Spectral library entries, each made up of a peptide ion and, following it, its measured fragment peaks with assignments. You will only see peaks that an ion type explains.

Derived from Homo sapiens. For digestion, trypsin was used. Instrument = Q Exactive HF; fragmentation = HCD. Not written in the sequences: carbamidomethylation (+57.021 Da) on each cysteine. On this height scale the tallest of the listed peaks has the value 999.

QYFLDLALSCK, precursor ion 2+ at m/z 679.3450
101.071;297 = a1,
120.081;999 = Imm-F,
129.102;617 = y1-H2O,
136.075;336 = Imm-Y,
147.113;234 = y1,
264.133;188 = a2,
274.115;150 = b2-H2O,
300.154;213 = internal DLA,
394.174;246 = y3,
806.403;266 = y7,
919.490;166 = y8,
1066.554;146 = y9
Estimated confidence: very strong, 99%

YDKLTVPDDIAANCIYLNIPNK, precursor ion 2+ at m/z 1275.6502
244.130;84 = y2-NH3,
341.182;78 = y3-NH3,
358.208;864 = y3,
407.191;189 = b3,
442.303;180 = internal KLTV,
471.288;105 = y4,
502.264;260 = b4-H2O,
520.270;356 = b4,
585.332;186 = y5,
603.315;159 = b5-H2O,
607.303;106 = b11-H2O^2,
621.323;283 = b5,
692.397;186 = a6,
698.416;145 = y6,
702.381;501 = b6-H2O,
720.394;778 = b6,
861.480;141 = y7,
1248.632;96 = y10,
1390.707;191 = y12,
1813.860;124 = y16-NH3,
1830.907;999 = y16,
1929.939;142 = y17,
2030.998;99 = y18
Estimated confidence: very strong, 99%

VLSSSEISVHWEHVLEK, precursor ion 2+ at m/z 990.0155
147.113;331 = y1,
185.165;634 = a2,
213.159;477 = b2,
258.146;290 = y2-H2O,
276.156;273 = y2,
369.213;218 = b4-H2O,
389.241;667 = y3,
488.311;235 = y4,
603.303;322 = b6,
625.369;515 = y5,
746.368;536 = b13^2,
852.440;242 = b15^2,
883.939;701 = y15^2,
916.963;257 = b16^2,
940.488;613 = y7,
981.007;380 = p-H2O^2,
1039.544;239 = b10,
1077.544;981 = y8,
1176.637;287 = y9,
1263.649;999 = y10,
1376.741;422 = y11,
1592.796;243 = y13,
1766.877;373 = y15
Estimated confidence: very strong, 99%